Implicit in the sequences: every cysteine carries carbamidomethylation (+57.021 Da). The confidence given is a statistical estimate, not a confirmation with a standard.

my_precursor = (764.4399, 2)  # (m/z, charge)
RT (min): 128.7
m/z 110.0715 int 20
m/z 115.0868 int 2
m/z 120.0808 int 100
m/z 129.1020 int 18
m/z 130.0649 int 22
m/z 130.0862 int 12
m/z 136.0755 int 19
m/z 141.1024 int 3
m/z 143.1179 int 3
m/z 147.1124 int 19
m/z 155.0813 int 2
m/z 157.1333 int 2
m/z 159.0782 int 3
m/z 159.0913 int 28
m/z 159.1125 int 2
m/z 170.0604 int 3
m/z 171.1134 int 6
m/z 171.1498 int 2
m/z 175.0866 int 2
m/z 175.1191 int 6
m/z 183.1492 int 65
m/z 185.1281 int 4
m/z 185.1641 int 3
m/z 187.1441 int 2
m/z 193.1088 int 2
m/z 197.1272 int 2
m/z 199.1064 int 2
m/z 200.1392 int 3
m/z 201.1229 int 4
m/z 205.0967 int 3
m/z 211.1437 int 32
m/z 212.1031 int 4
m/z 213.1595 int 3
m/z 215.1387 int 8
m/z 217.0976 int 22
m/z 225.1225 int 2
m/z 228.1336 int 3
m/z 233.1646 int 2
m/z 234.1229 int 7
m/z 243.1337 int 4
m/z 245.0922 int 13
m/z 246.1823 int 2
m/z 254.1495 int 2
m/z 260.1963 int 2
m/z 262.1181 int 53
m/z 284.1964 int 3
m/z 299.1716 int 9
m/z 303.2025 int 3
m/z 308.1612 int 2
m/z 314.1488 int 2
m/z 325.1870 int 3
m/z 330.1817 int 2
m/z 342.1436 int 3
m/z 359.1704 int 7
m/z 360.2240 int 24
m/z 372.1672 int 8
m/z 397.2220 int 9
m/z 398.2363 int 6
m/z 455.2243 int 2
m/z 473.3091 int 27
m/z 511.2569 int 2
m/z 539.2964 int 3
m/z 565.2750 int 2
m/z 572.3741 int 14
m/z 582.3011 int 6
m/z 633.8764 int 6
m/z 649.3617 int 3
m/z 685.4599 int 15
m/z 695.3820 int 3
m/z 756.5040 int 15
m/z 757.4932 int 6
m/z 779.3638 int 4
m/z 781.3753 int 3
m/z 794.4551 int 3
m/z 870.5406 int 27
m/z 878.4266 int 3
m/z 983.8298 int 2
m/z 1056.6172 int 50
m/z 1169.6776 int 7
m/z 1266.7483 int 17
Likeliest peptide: FNPLWNALVLGGVK
Confidence: 99%
Also possible: none
Modifications: none | Chemical formula: C74H114N18O17 | Monoisotopic mass: 1526.8609 Da | Share of listed intensity explained: 77% | Measured neutral mass: 1526.865 Da | Residues whose order the peaks leave open: F1-N2
Fragment ions: 147.1124: y1, 246.1823: y2, 303.2025: y3, 360.2240: y4, 473.3091: y5, 572.3741: y6, 685.4599: y7, 756.5040: y8, 870.5406: y9, 1056.6172: y10, 1266.7483: y12, 633.8764: y12++, 262.1181: b2, 359.1704: b3, 129.1020: y1-H2O, 130.0862: y1-NH3, 245.0922: b2-NH3, 342.1436: b3-NH3, 455.2243: b4-NH3, 234.1229: a2, 143.1179: internal LG-CO, 157.1333: internal AL-CO, 171.1134: internal LG, 183.1492: internal PL-CO, 185.1281: internal AL, 185.1641: internal LV-CO, 211.1437: internal PL, 212.1031: internal NP, 213.1595: internal LV, 228.1336: internal LGG, 284.1964: internal ALV, 299.1716: internal NAL, 325.1870: internal NPL, 372.1672: internal WNA, 397.2220: internal PLW, 398.2363: internal NALV, 582.3011: internal PLWNA, 695.3820: internal PLWNAL, 120.0808: imm(F), 159.0913: imm(W)

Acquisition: Organism of origin: Glycine max. The peptides come from proteins digested with trypsin. Recorded on Q Exactive HF.